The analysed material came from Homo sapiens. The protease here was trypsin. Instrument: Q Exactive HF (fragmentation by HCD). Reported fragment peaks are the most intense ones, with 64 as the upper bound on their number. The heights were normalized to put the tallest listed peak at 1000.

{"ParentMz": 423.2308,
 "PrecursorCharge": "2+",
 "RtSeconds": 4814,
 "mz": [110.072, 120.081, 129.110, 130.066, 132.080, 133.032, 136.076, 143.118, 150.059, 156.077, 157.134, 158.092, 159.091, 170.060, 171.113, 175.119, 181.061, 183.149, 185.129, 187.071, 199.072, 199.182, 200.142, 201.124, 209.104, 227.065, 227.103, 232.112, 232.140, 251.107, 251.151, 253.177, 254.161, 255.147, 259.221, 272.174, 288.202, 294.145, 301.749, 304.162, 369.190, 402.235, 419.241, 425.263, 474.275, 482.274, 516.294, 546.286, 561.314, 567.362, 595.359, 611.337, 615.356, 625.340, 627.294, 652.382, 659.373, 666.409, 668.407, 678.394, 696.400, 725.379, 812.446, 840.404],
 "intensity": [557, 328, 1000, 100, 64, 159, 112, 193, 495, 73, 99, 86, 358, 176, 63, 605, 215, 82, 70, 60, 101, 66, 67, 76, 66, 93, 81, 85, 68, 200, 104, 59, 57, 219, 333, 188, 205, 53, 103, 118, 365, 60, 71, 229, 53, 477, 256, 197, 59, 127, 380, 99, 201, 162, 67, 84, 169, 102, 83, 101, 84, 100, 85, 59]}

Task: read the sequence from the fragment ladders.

Converting the precursor at m/z 423.2308 (2+) to neutral mass gives 844.447 Da.

b ions read from the N-terminal end; the starting point is a proton (1.007):
b2 254.161: +253.154 = a gap consistent with P + R
b3 369.190: +115.029 = D
b4 482.274: +113.084 = L/I
b5 595.359: +113.085 = L/I
b6 696.400: +101.041 = T
The whole peptide (MH+ - H2O) lies 131.04 above the last b ion, matching M

Result: <253.154>DLLTM, incomplete where a mass is shown. Any L could be I.

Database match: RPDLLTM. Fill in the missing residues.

253.154: RP, 253.154 by calculation
The peptide's calculated mass is 844.448 Da.

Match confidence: secure
Fragment annotation: 150.059 y(1), 251.107 y(2), 254.161 b(2), 369.190 b(3), 482.274 b(4), 567.362 a(5), 595.359 b(5), 668.407 a(6), 678.394 b(6)-H2O, 696.400 b(6)